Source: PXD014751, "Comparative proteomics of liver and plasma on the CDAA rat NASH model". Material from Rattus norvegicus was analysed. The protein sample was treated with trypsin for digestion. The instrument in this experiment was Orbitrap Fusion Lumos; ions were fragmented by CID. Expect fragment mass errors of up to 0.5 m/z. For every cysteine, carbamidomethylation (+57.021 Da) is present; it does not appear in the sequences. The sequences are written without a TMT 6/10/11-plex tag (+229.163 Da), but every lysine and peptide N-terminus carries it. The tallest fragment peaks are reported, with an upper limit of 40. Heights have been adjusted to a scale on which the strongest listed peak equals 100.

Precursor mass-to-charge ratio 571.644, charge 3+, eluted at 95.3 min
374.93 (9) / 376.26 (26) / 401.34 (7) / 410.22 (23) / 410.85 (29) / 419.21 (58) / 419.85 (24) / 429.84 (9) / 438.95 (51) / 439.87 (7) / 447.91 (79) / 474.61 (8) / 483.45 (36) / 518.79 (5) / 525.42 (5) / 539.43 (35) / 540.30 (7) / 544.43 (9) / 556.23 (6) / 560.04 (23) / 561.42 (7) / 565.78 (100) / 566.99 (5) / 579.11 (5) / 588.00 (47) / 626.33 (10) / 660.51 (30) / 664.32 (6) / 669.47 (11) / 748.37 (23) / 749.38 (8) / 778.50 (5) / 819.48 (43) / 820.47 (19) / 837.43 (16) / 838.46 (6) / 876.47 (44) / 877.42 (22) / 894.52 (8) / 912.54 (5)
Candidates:
1. SSSTGVAGPNSYK (firm, 99%)
Modified residues: only the fixed ones | Theoretical neutral mass: 1711.9147 Da | Explained intensity: 83% | Backbone bonds with an ion: 7 of 12 | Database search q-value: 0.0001 | Order not fixed by the main ion series: S1-T4, G5-V6, P9-N10
Peaks accounted for:
374.93 (9) <b6²⁺> / 376.26 (26) <y1> / 401.34 (7) <b7-H2O²⁺> / 410.22 (23) <b7²⁺> / 410.85 (29) <none> / 419.21 (58) <y5²⁺> / 419.85 (24) <none> / 429.84 (9) <b8-H2O²⁺> / 438.95 (51) <b8²⁺> / 439.87 (7) <none> / 447.91 (79) <y6²⁺> / 474.61 (8) <none> / 483.45 (36) <y7²⁺> / 518.79 (5) <none> / 525.42 (5) <none> / 539.43 (35) <y2> / 540.30 (7) <y2 M+1> / 544.43 (9) <b10²⁺> / 556.23 (6) <none> / 560.04 (23) <none> / 561.42 (7) <y9²⁺> / 565.78 (100) <prec-H2O³⁺> / 566.99 (5) <none> / 579.11 (5) <none> / 588.00 (47) <b11²⁺> / 626.33 (10) <y3> / 660.51 (30) <b12-H2O²⁺> / 664.32 (6) <none> / 669.47 (11) <b12²⁺> / 748.37 (23) <b6> / 749.38 (8) <b6 M+1> / 778.50 (5) <none> / 819.48 (43) <b7> / 820.47 (19) <none> / 837.43 (16) <y5> / 838.46 (6) <y5 M+1> / 876.47 (44) <b8> / 877.42 (22) <b8 M+1> / 894.52 (8) <y6> / 912.54 (5) <none>